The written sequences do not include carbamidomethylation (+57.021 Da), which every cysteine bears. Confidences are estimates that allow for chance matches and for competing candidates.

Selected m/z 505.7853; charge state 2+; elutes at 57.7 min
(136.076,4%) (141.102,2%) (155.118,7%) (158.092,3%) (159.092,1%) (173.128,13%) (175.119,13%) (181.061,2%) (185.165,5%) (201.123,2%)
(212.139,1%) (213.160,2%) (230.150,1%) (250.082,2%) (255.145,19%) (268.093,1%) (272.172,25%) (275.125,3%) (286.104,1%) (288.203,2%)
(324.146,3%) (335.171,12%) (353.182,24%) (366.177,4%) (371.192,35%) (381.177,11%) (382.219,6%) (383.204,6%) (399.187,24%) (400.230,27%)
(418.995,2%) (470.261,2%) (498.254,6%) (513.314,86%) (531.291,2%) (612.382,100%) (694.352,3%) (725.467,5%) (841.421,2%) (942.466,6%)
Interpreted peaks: [(612.382, "y5"), (513.314, "y4"), (371.192, "a4"), (400.230, "y3"), (272.172, "y2"), (399.187, "b4"), (255.145, "y2-NH3"), (175.119, "y1"), (173.128, "internal SI-CO"), (381.177, "b4-H2O"), (498.254, "b5"), (383.204, "y3-NH3"), (382.219, "y3-H2O"), (725.467, "y6"), (185.165, "internal IV-CO"), (158.092, "y1-NH3"), (213.160, "internal IV"), (201.123, "internal SI"), (470.261, "a5"), (181.061, "b2-H2O"), (286.104, "b3"), (268.093, "b3-H2O")]
Proposed peptides:
1. [Gln->pyro-Glu]-QSSIVIQPR (confident, 99%)
Mods: cyclisation to pyroglutamate on the N-terminus
Molecular formula: C44H75N13O14
Backbone bonds with an ion: 6 of 8
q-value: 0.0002
Protein match: Myotilin (Myot, Q9JIF9)
Stretches of unproven order: Q1-S3

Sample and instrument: Source organism: Mus musculus. Sample conditions: material: soleus muscle fiber sarcoplasm, laser-microdissected; extract: tryptic digest. The sample was digested using trypsin. Source instrument: Q Exactive.